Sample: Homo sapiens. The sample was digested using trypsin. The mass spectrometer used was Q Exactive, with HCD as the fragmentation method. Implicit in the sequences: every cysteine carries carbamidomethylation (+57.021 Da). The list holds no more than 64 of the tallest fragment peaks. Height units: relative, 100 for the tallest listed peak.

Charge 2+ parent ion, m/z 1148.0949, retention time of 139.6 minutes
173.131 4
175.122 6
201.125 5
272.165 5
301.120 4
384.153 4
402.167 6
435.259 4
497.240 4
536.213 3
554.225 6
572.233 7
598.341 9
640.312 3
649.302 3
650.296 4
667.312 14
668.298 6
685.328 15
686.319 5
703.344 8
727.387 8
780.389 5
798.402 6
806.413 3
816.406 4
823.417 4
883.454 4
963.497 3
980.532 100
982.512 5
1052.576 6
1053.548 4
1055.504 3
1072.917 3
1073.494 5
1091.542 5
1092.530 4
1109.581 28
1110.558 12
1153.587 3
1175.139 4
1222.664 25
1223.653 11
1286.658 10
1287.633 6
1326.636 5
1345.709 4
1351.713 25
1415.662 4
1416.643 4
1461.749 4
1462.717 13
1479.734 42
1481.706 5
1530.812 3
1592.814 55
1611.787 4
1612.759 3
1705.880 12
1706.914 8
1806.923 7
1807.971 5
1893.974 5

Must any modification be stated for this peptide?
No.

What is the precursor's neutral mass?
Evaluating 2 × (m/z − 1.00728) gives 2294.175 Da.

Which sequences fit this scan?
GDQTSTIIQELEPGVEYFIR (99%)

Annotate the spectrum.
175.122: y1
598.341: y4
727.387: y5
883.454: y7
980.532: y8
1109.581: y9
1222.664: y10
1351.713: y11
1479.734: y12
1592.814: y13
1893.974: y16
301.120: b3
402.167: b4
703.344: b7
816.406: b8
1073.494: b10
963.497: y8-NH3
1091.542: y9-H2O
1092.530: y9-NH3
1461.749: y12-H2O
1462.717: y12-NH3
1053.548: y18-NH3(2+)
1110.558: y19-H2O(2+)
384.153: b4-H2O
572.233: b6-H2O
685.328: b7-H2O
686.319: b7-NH3
798.402: b8-H2O
1055.504: b10-H2O

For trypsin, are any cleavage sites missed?
There are none.

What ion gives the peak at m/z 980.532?
The signal at m/z 980.532 is annotated y8: the last 8 residues (PGVEYFIR), charge 1+.

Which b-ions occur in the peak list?
b3, b4, b7, b8 and b10.